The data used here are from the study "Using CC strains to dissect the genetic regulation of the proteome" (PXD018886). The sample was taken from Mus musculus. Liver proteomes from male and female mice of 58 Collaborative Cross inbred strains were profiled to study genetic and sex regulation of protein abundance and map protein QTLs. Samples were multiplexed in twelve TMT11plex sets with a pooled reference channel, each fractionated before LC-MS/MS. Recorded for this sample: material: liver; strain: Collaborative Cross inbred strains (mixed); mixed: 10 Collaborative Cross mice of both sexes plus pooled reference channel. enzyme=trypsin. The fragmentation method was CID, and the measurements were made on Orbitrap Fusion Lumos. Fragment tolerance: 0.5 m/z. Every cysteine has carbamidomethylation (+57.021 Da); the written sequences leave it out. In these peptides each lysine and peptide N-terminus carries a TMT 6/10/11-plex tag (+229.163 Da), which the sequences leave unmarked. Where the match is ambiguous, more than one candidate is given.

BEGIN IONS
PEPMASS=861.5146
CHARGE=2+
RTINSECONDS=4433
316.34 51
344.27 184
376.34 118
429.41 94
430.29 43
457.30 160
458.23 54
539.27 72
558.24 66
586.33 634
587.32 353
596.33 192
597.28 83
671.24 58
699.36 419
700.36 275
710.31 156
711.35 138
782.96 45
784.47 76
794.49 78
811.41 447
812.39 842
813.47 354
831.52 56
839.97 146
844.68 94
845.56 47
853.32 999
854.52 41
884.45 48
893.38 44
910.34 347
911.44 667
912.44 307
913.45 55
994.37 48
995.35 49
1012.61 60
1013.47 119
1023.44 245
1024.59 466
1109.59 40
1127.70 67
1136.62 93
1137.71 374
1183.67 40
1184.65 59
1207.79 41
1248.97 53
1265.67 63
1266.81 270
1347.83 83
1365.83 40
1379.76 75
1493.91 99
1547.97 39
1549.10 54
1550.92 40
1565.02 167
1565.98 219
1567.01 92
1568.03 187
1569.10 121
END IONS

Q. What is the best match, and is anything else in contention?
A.
1. NLEIIVTNGYK (0.99)

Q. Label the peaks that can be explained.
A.
316.34: a1
344.27: b1
376.34: y1
429.41: a2
457.30: b2
458.23: b2 isotope
539.27: y2
558.24: a3
586.33: b3
596.33: y3
597.28: y3 isotope
671.24: a4
699.36: b4
710.31: y4
784.47: a5
811.41: y5
812.39: b5
813.47: b5 isotope
853.32: precursor-NH3++
910.34: y6
911.44: b6
912.44: b6 isotope
994.37: b7-H2O
1012.61: b7
1023.44: y7
1109.59: b8-NH3
1136.62: y8
1183.67: b9
1265.67: y9